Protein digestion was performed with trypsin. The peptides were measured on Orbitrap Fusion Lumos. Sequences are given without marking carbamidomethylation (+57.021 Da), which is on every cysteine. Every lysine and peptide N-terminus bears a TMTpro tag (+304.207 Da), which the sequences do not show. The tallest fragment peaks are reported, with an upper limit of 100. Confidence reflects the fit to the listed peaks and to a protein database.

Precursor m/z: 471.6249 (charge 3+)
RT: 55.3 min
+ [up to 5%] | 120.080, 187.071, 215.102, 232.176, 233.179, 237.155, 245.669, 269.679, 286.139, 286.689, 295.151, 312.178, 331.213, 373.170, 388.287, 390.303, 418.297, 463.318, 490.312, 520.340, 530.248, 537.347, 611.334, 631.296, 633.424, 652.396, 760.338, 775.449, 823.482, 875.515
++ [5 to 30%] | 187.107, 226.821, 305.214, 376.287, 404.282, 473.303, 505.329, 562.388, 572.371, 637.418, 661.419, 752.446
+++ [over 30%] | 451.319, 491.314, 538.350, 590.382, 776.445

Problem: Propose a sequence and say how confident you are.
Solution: VSVADVSK
Confidence: very strong

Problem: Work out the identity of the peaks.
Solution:
| m/z | ion |
|---|---|
| 538.350 | y2 |
| 776.445 | b5 |
| 491.314 | b2 |
| 590.382 | b3 |
| 451.319 | y1 |
| 404.282 | b1 |
| 473.303 | b2-H2O |
| 661.419 | b4 |
| 187.107 | int SV |
| 572.371 | b3-H2O |
| 305.214 | cleaved tag |
| 562.388 | a3 |
| 637.418 | y3 |
| 752.446 | y4 |
| 376.287 | a1 |
| 187.071 | int AD |
| 269.679 | y2++ |
| 286.139 | int VAD |
| 520.340 | y2-H2O |
| 463.318 | a2 |
| 633.424 | a4 |
| 373.170 | int SVAD |
| 215.102 | int DV |
| 823.482 | y5 |
| 875.515 | b6 |
Another precursor seems to contribute: LSFETSMHR [z=3] - y2 312.178, b2 505.329, y4 530.248, y5 631.296, b3 652.396, y6 760.338